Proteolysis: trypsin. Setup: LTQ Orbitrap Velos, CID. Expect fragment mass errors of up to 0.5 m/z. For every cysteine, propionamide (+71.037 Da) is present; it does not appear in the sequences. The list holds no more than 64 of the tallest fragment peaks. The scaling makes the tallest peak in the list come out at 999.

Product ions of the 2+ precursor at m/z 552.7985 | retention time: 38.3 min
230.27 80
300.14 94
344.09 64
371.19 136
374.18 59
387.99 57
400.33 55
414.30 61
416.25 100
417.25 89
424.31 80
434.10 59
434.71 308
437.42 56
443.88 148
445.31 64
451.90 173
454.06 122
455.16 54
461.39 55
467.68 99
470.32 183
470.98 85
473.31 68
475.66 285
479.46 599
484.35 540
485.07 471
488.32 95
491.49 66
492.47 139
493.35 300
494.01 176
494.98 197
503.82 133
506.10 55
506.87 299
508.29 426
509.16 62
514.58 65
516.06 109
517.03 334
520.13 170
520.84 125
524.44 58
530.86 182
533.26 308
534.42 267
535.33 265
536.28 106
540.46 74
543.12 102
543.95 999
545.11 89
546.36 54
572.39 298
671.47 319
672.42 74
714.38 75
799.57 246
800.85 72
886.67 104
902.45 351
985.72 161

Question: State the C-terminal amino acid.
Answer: It is threonine (T).

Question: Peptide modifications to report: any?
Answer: No, none.

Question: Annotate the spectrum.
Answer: 533.26 (y5), 230.27 (b2 +TK), 473.31 (b4 +EN), 572.39 (b5 +V), 671.47 (b6 +V), 799.57 (b7 +Q), 886.67 (b8 +S), 985.72 (b9 +V), 416.25 (y4-H2O), 445.31 (a4), 493.35 (b9(2+) or y9-H2O(2+)), 543.95 (prec-H2O(2+)), 672.42 (b6+i)

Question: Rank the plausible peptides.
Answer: TKENVVQSVT 0.99

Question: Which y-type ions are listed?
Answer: y5.

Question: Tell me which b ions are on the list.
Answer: b2, b4, b5, b6, b7, b8 and b9.